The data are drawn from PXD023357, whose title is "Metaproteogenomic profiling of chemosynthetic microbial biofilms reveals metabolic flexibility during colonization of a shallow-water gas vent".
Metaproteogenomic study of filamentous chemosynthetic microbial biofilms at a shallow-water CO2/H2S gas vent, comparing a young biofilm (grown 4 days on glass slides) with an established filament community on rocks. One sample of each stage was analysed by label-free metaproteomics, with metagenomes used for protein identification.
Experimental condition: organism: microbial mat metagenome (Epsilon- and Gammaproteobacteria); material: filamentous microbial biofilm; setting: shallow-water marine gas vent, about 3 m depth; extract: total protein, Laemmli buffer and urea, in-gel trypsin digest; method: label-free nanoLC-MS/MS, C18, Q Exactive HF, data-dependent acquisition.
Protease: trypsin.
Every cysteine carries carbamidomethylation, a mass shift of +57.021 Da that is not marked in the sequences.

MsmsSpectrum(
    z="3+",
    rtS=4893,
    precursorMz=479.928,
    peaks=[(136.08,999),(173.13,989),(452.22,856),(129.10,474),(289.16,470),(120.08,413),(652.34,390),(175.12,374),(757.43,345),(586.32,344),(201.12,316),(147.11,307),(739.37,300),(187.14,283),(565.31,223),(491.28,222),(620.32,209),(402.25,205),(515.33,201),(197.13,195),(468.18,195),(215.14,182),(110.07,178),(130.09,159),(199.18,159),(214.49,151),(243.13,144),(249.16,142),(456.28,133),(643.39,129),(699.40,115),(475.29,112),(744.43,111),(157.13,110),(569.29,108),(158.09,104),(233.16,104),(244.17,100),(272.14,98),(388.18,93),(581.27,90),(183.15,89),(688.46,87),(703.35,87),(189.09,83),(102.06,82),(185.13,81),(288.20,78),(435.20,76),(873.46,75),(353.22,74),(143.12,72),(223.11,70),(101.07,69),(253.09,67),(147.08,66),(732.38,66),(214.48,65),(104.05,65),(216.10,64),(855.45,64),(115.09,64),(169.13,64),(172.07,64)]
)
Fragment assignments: 175.12 -> y1, 289.16 -> y3, 452.22 -> y4, 565.31 -> y5, 652.34 -> y6, 739.37 -> y7, 586.32 -> b5, 699.40 -> b6, 873.46 -> b8, 158.09 -> y1-NH3, 272.14 -> y3-NH3, 435.20 -> y4-NH3, 353.22 -> b3-H2O, 569.29 -> b5-NH3, 855.45 -> b8-H2O, 101.07 -> immonium Q, 102.06 -> immonium E, 136.08 -> immonium Y
First choice: KLESQLSSLYGGR
Match confidence: 99%
Could also be: n/a
Modifications: none | Chemical formula: C62H104N18O21 | Share of listed intensity explained: 39% | Backbone bonds with an ion: 7 of 12